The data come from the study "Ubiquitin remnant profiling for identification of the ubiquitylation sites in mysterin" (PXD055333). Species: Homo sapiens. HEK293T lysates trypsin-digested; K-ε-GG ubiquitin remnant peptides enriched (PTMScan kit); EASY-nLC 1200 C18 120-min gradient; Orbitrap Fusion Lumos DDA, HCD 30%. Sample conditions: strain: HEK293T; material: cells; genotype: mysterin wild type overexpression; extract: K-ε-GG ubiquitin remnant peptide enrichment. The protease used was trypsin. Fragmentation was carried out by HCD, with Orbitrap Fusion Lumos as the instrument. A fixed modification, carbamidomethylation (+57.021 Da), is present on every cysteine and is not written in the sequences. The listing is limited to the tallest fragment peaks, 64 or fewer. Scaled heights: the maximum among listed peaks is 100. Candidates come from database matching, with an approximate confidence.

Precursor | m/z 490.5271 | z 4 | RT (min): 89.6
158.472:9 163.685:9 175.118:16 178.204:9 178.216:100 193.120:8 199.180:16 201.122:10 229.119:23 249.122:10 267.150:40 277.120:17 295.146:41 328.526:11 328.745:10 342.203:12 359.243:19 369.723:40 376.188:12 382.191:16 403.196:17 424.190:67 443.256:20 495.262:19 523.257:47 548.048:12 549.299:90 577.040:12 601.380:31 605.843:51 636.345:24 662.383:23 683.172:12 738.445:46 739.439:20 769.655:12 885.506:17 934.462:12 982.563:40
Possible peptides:
- FFEVILIDPFHK[+114.0429]AIR 99%
Modifications: a diglycine remnant of ubiquitin on K12; Chemical formula: C95H143N23O22; Calculated mass: 1958.0778 Da; Mass error: +0.8 ppm; Backbone bonds with an ion: 12 of 14; Taxon: Homo sapiens; Stretches of unproven order: A13-I14
Fragment ions: {"y(8)++": 549.299, "b(3)": 424.190, "y(9)++": 605.843, "b(4)": 523.257, "y(5)": 738.445, "b(2)": 295.146, "a(2)": 267.150, "y(5)++": 369.723, "y(7)": 982.563, "y(4)": 601.380, "b(5)": 636.345, "y(10)++": 662.383, "int EV": 229.119, "y(6)++": 443.256, "a(4)": 495.262, "y(3)": 359.243, "y(6)": 885.506, "int FE": 277.120, "y(1)": 175.118, "int PFH": 382.191, "int FEV": 376.188, "int EVI": 342.203, "int FE-CO": 249.122}